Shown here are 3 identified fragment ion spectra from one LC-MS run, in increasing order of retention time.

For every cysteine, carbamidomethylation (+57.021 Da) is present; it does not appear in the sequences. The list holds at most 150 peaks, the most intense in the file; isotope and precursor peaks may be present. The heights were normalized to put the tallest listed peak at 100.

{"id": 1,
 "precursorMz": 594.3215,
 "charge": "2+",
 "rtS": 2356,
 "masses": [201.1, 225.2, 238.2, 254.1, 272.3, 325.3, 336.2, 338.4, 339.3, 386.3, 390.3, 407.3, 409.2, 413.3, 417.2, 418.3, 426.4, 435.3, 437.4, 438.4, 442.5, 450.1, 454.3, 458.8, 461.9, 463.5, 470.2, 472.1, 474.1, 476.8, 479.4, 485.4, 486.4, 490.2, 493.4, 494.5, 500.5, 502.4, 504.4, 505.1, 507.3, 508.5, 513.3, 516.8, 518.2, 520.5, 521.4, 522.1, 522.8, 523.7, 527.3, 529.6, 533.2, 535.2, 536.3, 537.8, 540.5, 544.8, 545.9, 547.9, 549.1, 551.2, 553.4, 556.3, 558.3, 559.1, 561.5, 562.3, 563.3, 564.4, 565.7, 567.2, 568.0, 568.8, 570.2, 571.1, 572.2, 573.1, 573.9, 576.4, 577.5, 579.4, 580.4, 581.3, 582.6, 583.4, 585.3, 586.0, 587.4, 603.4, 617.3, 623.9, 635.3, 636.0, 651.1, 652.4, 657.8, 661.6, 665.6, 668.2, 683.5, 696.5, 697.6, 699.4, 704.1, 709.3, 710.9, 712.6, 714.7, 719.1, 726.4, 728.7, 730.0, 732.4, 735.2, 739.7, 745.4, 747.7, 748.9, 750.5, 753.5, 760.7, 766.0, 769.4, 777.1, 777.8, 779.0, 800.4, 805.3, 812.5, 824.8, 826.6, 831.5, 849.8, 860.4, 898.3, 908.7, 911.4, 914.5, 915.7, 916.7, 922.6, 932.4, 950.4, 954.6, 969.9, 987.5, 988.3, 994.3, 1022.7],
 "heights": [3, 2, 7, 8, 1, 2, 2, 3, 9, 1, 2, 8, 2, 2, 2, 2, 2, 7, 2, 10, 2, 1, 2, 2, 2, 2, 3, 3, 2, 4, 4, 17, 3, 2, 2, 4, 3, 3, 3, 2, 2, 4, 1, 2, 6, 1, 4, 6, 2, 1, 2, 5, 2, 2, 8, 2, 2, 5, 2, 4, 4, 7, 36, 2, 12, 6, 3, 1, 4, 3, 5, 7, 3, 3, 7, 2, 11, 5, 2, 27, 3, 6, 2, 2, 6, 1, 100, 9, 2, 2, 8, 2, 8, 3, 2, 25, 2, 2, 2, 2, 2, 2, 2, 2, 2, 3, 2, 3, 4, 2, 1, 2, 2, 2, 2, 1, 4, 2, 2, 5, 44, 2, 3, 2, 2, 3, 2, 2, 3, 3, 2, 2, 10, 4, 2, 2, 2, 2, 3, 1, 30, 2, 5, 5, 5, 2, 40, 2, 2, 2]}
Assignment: VTAYTVDVTGR(+6), probability 0.99
Backbone bonds with an ion: 8 of 10
Assignments:
- 238.2: y2
- 339.3: y3
- 438.4: y4
- 553.4: y5
- 652.4: y6
- 753.5: y7
- 916.7: y8
- 987.5: y9
- 435.3: b4
- 750.5: b7
- 485.4: y9-H2O^2
- 254.1: b3-H2O
- 617.3: b6-H2O
- 831.5: b8-H2O
- 407.3: a4
- 585.3: precursor-H2O^2

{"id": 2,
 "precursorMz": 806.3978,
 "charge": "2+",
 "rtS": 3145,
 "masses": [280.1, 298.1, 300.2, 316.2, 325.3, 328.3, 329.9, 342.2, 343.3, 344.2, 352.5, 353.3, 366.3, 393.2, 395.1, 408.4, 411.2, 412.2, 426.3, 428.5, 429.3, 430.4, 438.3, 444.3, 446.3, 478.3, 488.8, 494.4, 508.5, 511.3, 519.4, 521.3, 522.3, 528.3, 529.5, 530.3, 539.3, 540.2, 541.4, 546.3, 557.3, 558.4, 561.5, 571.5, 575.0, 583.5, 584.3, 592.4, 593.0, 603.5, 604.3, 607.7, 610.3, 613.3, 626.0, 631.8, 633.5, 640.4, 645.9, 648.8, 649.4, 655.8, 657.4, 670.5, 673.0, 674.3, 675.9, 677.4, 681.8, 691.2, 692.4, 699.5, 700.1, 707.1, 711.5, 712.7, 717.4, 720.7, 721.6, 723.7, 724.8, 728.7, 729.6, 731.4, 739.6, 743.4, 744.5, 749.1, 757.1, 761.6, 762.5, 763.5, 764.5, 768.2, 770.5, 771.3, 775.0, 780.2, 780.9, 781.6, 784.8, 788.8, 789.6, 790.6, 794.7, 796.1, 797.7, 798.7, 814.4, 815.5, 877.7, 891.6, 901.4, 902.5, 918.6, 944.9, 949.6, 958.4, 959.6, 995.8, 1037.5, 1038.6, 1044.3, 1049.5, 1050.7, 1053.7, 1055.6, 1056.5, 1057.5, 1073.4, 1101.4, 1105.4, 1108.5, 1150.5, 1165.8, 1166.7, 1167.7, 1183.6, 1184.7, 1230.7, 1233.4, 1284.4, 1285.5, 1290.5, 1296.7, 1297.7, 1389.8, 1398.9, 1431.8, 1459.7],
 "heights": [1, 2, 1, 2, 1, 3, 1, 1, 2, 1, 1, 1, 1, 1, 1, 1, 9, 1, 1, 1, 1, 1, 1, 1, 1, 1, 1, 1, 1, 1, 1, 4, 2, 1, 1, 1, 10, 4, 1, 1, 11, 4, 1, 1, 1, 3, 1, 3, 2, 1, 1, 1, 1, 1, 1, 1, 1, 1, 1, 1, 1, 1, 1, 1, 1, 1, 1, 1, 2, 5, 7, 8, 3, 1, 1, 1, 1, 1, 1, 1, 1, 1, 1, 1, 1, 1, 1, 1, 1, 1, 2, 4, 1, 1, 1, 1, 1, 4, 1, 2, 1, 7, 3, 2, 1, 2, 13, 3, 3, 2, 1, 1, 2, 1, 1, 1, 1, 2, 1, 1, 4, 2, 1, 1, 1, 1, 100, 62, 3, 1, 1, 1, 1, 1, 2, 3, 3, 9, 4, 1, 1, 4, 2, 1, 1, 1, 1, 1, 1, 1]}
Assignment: TITLQPGSPCNDFR(+6), probability 0.99
Backbone bonds with an ion: 4 of 13
Assignments:
- 328.3: y2
- 814.4: y6
- 901.4: y7
- 1183.6: y10
- 592.4: y10^2
- 1166.7: y10-NH3
- 583.5: y10-H2O^2
- 411.2: b4-H2O
- 539.3: b5-H2O or y4-H2O
- 557.3: y4 or b5
- 699.5: y12^2 or y5-H2O
- 1055.6: y9 or b10
- 797.7: precursor-H2O^2
- 412.2: b4-H2O+i
- 815.5: y6+i
- 902.5: y7+i
- 1167.7: y10-NH3+i
- 1184.7: y10+i

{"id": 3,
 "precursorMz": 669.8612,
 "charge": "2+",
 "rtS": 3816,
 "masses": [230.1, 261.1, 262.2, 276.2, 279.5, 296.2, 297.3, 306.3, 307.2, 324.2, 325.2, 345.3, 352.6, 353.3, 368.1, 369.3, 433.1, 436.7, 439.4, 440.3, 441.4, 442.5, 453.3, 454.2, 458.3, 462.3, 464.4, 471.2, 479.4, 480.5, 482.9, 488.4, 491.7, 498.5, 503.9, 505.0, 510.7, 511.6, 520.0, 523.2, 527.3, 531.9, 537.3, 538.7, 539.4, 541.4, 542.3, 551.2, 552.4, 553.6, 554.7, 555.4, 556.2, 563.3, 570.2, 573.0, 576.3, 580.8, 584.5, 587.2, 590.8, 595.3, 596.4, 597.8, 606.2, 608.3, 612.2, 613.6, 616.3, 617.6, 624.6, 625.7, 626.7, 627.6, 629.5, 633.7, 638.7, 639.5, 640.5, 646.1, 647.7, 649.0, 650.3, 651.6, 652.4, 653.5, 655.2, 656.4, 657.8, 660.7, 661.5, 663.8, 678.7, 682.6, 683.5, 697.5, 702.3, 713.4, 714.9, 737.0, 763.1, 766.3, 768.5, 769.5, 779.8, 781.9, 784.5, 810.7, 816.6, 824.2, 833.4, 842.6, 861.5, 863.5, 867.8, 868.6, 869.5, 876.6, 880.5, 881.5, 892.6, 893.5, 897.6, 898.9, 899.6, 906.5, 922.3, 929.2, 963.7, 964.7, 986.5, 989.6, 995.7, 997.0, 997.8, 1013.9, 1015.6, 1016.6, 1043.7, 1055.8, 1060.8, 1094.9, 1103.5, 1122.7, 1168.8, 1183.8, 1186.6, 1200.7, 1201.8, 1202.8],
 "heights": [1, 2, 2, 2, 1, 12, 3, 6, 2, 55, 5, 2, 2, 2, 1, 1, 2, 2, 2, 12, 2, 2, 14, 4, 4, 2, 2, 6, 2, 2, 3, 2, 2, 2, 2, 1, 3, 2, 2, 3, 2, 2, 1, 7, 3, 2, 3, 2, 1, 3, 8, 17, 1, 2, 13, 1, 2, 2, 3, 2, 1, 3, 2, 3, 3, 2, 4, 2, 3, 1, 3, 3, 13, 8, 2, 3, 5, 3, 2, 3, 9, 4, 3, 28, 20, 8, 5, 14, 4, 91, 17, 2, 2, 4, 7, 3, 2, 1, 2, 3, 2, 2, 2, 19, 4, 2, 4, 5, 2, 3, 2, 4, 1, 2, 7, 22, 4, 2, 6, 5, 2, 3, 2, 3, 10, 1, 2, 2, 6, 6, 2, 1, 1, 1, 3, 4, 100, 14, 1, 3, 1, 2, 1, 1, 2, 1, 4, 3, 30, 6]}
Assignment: HWFVLTDSSLK(+6), probability 0.99
Backbone bonds with an ion: 8 of 10
Assignments:
- 440.3: y4
- 555.4: y5
- 656.4: y6
- 769.5: y7
- 868.6: y8
- 1015.6: y9
- 1201.8: y10
- 324.2: b2
- 471.2: b3
- 570.2: b4
- 683.5: b5
- 784.5: b6
- 899.6: b7
- 1186.6: b10
- 306.3: b2-H2O
- 453.3: b3-H2O
- 296.2: a2
- 542.3: a4
- 660.7: precursor-H2O^2
- 441.4: y4+i
- 454.2: b3-H2O+i
- 869.5: y8+i
- 1016.6: y9+i
- 1202.8: y10+i

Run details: The analysed material came from Mus musculus. Conditions of this sample: strain: TtT/GF; material: cultured cells; silac mix: vehicle (light) and SB431542 TGFβ receptor I inhibitor (heavy); fraction: fraction 23. Cleaved with trypsin. These spectra were measured on LTQ Orbitrap. Fragment m/z values are accurate only to about 0.5.